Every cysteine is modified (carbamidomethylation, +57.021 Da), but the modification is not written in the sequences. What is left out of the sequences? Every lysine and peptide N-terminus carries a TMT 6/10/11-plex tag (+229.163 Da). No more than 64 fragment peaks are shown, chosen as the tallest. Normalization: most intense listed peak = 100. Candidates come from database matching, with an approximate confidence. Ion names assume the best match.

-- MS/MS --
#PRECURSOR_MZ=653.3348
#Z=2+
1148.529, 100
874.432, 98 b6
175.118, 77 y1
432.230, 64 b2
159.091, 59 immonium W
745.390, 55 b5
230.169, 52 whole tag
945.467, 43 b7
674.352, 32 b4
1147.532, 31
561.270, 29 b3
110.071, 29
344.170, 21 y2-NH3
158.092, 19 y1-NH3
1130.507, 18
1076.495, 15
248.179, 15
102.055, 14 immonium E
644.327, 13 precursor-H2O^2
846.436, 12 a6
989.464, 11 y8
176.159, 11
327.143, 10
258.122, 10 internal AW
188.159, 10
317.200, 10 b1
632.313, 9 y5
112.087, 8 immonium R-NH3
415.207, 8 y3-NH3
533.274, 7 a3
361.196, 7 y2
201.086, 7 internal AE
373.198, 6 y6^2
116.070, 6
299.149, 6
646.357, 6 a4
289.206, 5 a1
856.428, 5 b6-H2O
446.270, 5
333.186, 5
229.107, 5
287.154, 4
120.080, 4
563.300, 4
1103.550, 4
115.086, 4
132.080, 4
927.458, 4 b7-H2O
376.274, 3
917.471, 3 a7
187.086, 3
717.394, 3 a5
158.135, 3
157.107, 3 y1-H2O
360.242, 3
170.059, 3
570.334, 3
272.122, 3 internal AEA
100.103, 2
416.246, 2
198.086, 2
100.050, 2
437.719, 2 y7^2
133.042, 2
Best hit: SDELAEAWR (99%)
Elemental formula: C54[13C]4H89N14[15N]O19; Matched intensity: 69%; Cleavages seen: 8 of 8; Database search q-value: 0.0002; Neutral mass: 1304.655 Da

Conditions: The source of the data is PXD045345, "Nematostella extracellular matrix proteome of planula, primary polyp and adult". The sample derives from Nematostella vectensis. The sample: material: decellularized mesoglea (extracellular matrix). Proteolysis: trypsin. MS instrument: Q Exactive.